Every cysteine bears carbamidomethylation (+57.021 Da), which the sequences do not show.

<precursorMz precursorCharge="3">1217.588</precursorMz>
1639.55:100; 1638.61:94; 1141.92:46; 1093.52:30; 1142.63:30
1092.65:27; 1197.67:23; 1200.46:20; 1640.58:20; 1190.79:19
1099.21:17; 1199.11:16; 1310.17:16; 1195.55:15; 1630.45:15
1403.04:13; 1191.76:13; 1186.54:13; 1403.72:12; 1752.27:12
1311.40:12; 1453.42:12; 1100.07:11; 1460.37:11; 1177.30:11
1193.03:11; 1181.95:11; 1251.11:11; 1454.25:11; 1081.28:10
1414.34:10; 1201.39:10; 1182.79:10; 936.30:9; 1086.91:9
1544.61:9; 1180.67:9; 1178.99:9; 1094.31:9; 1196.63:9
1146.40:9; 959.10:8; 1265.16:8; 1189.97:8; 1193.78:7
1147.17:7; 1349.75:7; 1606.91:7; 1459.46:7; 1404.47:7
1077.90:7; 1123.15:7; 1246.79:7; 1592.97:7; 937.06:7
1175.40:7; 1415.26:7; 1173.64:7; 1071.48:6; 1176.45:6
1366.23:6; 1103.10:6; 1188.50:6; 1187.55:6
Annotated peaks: y8 936.30, y24^2+ 1310.17, y26^2+ +SV 1403.04, y30^2+ 1638.61, y31^3+ +F 1141.92, b18^2+ 959.10, b23^2+ 1200.46, b24^2+ +E 1265.16, b11 or y21^2+ 1146.40
Suggested sequence: GVAFPTCISVNNVVSHFSPLASDESVLEEGDM(+15.99)VK, good
Modified residues: oxidation on M32; Theoretical neutral mass: 3649.7280 Da; Explained intensity: 24%; Backbone bonds with an ion: 8 of 33; Precursor neutral mass: 3649.742 Da

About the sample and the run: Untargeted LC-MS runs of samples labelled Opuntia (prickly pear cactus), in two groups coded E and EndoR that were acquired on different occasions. Peptides were generated by digestion with trypsin. The fragmentation method was CID. The fragment scans are low resolution (about ±0.5 m/z).